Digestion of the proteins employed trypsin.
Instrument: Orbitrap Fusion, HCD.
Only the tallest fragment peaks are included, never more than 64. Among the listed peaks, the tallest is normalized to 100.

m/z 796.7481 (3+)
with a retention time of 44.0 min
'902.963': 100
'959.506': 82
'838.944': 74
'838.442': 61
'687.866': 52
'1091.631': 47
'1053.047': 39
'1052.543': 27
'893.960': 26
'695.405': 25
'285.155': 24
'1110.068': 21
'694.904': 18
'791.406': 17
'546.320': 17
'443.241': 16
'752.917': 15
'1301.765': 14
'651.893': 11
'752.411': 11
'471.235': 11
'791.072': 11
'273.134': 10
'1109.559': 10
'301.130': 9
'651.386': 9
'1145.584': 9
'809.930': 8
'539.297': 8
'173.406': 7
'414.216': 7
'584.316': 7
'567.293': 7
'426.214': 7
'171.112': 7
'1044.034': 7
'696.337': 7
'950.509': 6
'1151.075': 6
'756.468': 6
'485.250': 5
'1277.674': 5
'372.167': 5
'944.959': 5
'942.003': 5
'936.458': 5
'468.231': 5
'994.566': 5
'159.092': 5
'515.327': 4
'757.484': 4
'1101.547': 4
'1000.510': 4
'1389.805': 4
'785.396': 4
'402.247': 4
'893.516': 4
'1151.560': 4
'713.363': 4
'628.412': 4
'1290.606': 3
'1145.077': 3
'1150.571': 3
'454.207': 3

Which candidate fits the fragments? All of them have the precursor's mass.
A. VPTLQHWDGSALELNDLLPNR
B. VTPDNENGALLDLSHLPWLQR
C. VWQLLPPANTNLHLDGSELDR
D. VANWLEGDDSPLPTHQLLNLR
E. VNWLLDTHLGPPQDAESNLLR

The answer is VANWLEGDDSPLPTHQLLNLR, option D. b and y ions matched to peaks: 1 for A, 2 for B, 2 for C, 24 for D and 2 for E.

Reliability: 99%
Assignments: 159.09 = imm(W) | 171.11 = b2 | 273.13 = int NW-CO | 285.16 = b3 | 301.13 = int NW | 372.17 = int ANW | 402.25 = y3 | 414.22 = int NWL | 443.24 = a4 | 454.21 = b4-NH3 | 471.24 = b4 | 485.25 = int ANWL | 515.33 = y4 | 546.32 = y9^2 | 567.29 = b5-NH3 | 584.32 = b5 | 628.41 = y5 | 651.39 = y11^2 | 651.89 = y11^2 M+1 | 694.90 = y12^2 | 695.41 = y12^2 M+1 | 696.34 = b6-NH3 | 713.36 = b6 | 752.41 = y13^2 | 752.92 = y13^2 M+1 | 756.47 = y6 | 791.07 = p-NH3^3 | 791.41 = p-NH3^3 M+1 | 809.93 = y14^2 | 838.44 = y15^2 | 838.94 = y15^2 M+1 | 893.52 = y7 | 893.96 = y16-H2O^2 | 902.96 = y16^2 | 950.51 = y17-H2O^2 | 959.51 = y17^2 | 994.57 = y8 | 1044.03 = y18-NH3^2 | 1052.54 = y18^2 | 1053.05 = y18^2 M+1 | 1091.63 = y9 | 1109.56 = y19^2 | 1110.07 = y19^2 M+1 | 1145.08 = y20^2 | 1145.58 = y20^2 M+1 | 1301.77 = y11